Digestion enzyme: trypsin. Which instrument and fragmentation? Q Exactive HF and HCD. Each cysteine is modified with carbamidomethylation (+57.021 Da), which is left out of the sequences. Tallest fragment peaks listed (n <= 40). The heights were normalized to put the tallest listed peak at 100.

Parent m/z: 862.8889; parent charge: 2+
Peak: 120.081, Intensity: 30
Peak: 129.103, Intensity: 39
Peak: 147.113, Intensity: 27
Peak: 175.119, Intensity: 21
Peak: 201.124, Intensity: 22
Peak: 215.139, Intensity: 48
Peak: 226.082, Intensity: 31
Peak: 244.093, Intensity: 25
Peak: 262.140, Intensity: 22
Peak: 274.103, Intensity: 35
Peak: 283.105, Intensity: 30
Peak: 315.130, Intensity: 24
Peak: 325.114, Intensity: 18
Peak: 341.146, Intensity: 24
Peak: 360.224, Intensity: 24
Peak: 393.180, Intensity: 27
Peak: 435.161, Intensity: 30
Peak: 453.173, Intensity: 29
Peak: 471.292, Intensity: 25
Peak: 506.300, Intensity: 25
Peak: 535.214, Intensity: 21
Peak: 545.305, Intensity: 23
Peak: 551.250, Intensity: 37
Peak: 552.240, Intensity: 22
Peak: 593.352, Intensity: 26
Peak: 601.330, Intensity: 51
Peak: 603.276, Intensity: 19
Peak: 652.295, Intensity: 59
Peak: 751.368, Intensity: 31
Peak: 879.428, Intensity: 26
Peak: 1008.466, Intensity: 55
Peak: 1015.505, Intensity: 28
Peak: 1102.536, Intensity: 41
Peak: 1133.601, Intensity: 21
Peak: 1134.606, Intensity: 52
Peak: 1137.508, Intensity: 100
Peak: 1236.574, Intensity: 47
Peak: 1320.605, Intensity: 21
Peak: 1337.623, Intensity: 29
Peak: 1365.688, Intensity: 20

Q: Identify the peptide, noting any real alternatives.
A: ENGSTVEEQVTAAM[+15.9949]DK
Conf.: almost certain

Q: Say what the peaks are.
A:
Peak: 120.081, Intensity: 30 unassigned
Peak: 129.103, Intensity: 39 y1-H2O
Peak: 147.113, Intensity: 27 y1
Peak: 175.119, Intensity: 21 unassigned
Peak: 201.124, Intensity: 22 TV internal
Peak: 215.139, Intensity: 48 unassigned
Peak: 226.082, Intensity: 31 b2-H2O
Peak: 244.093, Intensity: 25 b2
Peak: 262.140, Intensity: 22 y2
Peak: 274.103, Intensity: 35 unassigned
Peak: 283.105, Intensity: 30 b3-H2O
Peak: 315.130, Intensity: 24 unassigned
Peak: 325.114, Intensity: 18 unassigned
Peak: 341.146, Intensity: 24 unassigned
Peak: 360.224, Intensity: 24 unassigned
Peak: 393.180, Intensity: 27 unassigned
Peak: 435.161, Intensity: 30 unassigned
Peak: 453.173, Intensity: 29 unassigned
Peak: 471.292, Intensity: 25 unassigned
Peak: 506.300, Intensity: 25 unassigned
Peak: 535.214, Intensity: 21 unassigned
Peak: 545.305, Intensity: 23 unassigned
Peak: 551.250, Intensity: 37 y5
Peak: 552.240, Intensity: 22 unassigned
Peak: 593.352, Intensity: 26 unassigned
Peak: 601.330, Intensity: 51 unassigned
Peak: 603.276, Intensity: 19 unassigned
Peak: 652.295, Intensity: 59 y6
Peak: 751.368, Intensity: 31 y7
Peak: 879.428, Intensity: 26 y8
Peak: 1008.466, Intensity: 55 y9
Peak: 1015.505, Intensity: 28 unassigned
Peak: 1102.536, Intensity: 41 unassigned
Peak: 1133.601, Intensity: 21 unassigned
Peak: 1134.606, Intensity: 52 unassigned
Peak: 1137.508, Intensity: 100 y10
Peak: 1236.574, Intensity: 47 y11
Peak: 1320.605, Intensity: 21 y12-NH3
Peak: 1337.623, Intensity: 29 y12
Peak: 1365.688, Intensity: 20 unassigned

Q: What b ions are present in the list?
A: b2.

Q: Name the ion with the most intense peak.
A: That peak, m/z 1137.508, is y10: the last 10 residues (EEQVTAAMDK), charge 1+.